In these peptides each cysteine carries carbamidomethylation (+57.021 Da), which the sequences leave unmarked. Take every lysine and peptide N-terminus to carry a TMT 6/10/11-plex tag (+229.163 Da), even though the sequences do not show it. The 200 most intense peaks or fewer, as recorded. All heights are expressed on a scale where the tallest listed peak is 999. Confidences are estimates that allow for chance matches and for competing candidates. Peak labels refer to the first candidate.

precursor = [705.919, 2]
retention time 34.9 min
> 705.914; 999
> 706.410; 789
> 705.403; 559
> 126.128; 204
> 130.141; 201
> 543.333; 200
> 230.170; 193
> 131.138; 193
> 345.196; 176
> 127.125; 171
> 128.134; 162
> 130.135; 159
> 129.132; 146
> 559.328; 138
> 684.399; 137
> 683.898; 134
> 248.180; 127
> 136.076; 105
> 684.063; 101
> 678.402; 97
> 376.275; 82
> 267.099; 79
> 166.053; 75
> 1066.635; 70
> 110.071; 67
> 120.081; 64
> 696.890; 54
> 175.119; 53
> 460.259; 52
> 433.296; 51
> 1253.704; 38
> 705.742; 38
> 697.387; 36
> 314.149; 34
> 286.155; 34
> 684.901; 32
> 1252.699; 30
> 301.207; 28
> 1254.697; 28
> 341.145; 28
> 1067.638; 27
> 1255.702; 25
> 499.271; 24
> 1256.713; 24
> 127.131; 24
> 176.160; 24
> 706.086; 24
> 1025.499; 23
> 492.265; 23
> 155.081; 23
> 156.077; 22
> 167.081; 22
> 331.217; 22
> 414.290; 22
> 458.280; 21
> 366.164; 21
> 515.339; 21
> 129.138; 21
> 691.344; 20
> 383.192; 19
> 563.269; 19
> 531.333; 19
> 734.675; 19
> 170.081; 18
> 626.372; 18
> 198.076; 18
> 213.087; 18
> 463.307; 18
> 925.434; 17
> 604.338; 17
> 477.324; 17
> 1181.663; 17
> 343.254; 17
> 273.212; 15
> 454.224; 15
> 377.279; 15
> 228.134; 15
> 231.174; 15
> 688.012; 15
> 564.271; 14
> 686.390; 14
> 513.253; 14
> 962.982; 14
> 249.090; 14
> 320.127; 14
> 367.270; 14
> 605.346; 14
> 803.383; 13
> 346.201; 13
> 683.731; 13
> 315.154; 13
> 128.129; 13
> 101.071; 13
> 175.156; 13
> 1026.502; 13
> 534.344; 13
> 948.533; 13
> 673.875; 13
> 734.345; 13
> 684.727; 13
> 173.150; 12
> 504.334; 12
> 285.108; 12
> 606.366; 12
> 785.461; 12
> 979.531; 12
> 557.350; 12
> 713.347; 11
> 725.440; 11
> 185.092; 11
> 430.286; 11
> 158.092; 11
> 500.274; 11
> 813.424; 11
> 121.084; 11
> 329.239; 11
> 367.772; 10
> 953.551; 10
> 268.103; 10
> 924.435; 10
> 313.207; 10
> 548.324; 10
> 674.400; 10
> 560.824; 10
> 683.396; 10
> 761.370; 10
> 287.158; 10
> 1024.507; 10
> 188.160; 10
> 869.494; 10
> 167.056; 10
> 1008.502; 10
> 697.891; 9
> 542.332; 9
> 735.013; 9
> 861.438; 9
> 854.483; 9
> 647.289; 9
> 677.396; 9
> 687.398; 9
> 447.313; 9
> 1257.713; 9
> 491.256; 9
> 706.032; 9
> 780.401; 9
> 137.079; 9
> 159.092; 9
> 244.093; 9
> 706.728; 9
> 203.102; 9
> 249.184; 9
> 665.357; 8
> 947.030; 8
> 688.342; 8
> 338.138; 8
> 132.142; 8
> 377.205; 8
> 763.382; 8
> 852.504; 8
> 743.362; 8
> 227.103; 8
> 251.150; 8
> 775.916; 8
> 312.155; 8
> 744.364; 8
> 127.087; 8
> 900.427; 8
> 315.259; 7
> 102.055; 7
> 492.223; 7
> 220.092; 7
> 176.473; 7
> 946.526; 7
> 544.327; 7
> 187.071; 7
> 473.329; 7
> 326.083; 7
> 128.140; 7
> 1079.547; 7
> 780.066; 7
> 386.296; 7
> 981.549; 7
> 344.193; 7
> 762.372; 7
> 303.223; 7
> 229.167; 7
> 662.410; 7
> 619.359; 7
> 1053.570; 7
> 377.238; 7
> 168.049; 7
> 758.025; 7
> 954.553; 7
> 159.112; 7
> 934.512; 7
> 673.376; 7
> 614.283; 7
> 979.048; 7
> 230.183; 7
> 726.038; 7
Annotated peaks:
mz,ion
102.055,imm E
126.128,tag reporter
127.125,tag reporter
127.131,tag reporter
128.129,tag reporter
128.134,tag reporter
128.140,tag reporter
129.132,tag reporter
129.138,tag reporter
130.135,tag reporter
130.141,tag reporter
131.138,tag reporter
132.142,tag reporter isotope
136.076,imm Y
137.079,imm Y isotope
230.170,whole tag
231.174,whole tag isotope
345.196,b1
346.201,b1 isotope
376.275,y1
377.279,y1 isotope
430.286,a2
458.280,b2
463.307,y2
557.350,b3
626.372,y3
686.390,b4
687.398,b4 isotope
705.914,prec 2+
706.410,prec 2+ isotope
725.440,y4
785.461,b5
854.483,y5
948.533,b6
953.551,y6
954.553,y6 isotope
1066.635,y7
1067.638,y7 isotope
Candidates, best first: {"N(deam)IVEVYSK": "confident, 99%"}
Modified residues: deamidation on N1; Matched intensity: 50%; Backbone bonds with an ion: 7 of 7; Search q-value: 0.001; Species: Oceanidesulfovibrio marinus; Observed mass: 1409.823 Da; Stretches of unproven order: none

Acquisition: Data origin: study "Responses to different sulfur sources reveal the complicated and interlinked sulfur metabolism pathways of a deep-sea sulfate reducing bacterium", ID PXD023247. Biological source: Oceanidesulfovibrio marinus. Recorded for this sample: run type: fraction series; strain: CS1; material: cells. Digestion enzyme: trypsin. Fragment spectra were generated by HCD and measured on Q Exactive Plus.